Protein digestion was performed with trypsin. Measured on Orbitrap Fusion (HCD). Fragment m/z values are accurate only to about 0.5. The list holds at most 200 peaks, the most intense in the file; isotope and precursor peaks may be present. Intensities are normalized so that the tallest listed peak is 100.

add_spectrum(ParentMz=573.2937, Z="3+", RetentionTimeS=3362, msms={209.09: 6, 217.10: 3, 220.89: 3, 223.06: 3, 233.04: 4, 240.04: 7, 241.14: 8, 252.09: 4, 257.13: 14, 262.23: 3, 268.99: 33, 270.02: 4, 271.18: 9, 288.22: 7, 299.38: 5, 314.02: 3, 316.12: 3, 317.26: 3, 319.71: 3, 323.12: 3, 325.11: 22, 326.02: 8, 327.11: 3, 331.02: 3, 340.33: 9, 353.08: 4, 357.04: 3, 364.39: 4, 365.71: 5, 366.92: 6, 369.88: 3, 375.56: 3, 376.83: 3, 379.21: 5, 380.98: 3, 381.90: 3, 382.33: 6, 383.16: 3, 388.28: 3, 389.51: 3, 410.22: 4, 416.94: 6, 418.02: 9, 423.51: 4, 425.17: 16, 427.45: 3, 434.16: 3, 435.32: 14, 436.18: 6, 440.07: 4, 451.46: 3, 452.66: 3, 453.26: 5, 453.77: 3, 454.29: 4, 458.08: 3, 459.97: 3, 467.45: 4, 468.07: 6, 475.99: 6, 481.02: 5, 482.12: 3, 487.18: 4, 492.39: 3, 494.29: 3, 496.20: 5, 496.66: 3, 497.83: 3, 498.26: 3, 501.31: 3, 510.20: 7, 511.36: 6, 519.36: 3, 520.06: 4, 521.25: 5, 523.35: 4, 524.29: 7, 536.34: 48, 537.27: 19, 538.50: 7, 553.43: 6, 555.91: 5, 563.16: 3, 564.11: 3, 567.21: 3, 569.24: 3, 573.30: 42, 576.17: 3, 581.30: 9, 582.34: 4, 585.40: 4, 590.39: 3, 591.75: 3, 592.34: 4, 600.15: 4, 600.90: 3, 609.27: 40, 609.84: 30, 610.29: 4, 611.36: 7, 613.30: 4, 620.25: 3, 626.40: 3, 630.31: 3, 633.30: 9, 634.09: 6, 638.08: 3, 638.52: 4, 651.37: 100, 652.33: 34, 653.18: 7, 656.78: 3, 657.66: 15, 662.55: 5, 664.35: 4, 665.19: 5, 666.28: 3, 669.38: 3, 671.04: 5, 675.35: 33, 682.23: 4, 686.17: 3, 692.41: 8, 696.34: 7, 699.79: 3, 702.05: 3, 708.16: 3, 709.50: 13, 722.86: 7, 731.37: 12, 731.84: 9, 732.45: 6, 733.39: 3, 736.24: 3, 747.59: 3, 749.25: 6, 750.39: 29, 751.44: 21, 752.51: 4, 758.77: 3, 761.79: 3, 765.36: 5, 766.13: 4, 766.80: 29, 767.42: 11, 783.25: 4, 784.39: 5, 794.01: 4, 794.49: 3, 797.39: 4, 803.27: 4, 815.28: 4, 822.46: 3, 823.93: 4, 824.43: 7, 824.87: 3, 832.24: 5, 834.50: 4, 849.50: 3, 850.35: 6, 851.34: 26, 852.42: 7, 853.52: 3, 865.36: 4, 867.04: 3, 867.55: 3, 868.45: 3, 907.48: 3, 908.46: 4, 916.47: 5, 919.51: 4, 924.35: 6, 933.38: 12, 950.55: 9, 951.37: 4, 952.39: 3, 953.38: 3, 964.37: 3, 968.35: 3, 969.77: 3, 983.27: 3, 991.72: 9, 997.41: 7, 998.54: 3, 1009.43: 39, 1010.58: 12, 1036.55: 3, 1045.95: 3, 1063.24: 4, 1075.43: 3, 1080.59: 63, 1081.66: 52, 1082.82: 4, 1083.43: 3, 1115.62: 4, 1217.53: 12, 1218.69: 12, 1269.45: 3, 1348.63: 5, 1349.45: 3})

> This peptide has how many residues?
16 residues long.

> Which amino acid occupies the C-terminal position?
R = arginine.

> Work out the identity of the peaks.
y2 +LR at 288.22; y3 +F at 435.32; y4 +T at 536.34; y4 2+ at 268.99; y5 +D at 651.37; y6 +V at 750.39; y7 +T at 851.34; y9 +GT at 1009.43; y10 +A at 1080.59; y11 +H at 1217.53; y11 2+ at 609.27; y13 2+ +IM at 731.37; y14 2+ +A at 766.80; b3 +ANA at 257.13; b5 +IM at 501.31; b7 +HA at 709.50; y2-NH3 at 271.18; b7-NH3 at 692.41; b9-H2O 2+ at 425.17; b10-H2O at 950.55; b13-H2O 2+ or y5-H2O at 633.30; y4 isotope at 537.27; y5 isotope at 652.33; y7 isotope at 852.42; b10-H2O isotope at 951.37; y9 isotope at 1010.58; y10 isotope at 1081.66

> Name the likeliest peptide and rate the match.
{"ANAIMHAGTTVDTFLR": "almost certain"}

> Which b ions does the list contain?
b3, b5 and b7.

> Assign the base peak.
That peak, m/z 651.37, is y5: the last 5 residues (DTFLR), charge 1+.

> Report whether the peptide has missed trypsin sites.
No missed cleavages.

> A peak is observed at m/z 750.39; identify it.
Peak m/z 750.39 -> y6: the last 6 residues (VDTFLR), charge 1+.